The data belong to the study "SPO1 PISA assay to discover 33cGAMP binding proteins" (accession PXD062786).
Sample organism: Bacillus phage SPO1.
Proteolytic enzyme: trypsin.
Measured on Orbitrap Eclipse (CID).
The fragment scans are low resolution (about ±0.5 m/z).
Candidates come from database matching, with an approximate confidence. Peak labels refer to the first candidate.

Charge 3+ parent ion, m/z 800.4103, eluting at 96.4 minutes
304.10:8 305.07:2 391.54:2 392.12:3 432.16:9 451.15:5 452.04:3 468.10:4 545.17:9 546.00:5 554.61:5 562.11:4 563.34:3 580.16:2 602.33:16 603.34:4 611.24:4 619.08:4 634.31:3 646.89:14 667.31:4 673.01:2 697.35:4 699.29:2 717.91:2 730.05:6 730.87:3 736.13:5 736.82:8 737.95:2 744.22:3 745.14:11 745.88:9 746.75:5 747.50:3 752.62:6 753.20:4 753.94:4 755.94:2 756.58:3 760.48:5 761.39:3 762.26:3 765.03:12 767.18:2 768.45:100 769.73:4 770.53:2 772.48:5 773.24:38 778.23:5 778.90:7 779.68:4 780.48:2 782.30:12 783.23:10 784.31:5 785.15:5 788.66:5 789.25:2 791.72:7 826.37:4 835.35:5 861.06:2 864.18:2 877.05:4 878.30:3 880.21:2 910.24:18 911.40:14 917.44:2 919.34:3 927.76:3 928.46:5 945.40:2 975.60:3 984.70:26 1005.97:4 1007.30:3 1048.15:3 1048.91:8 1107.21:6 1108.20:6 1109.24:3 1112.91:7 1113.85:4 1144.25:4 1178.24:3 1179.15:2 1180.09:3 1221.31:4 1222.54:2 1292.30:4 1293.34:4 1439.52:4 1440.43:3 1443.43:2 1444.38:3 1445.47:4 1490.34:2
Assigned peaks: 304.10: y2 +ER | 432.16: y3 +Q | 545.17: y4 +L | 1107.21: y9 | 1178.24: y10 +A | 745.14: y13^2 +PTL | 392.12: b1 +(tmtpro)-S | 562.11: b3 +AV | 619.08: b4 +G | 782.30: b5 +Y | 910.24: b6 +Q | 1007.30: b7 +P | 646.89: b10^2 +TLA | 984.70: b16^2 | 602.33: b9-18^2 | 736.82: y13-17^2 or y13-18^2 | 1179.15: y10 M+1
Leading candidate: (tmtpro)-SAVGYQPTLATEM(ox)GQLQER
Estimated confidence: confident
Elemental formula: C96[13C]7H168N26[15N]2O35S | Precursor mass error: -1.4 ppm | Cleavage: one end was not made by the enzyme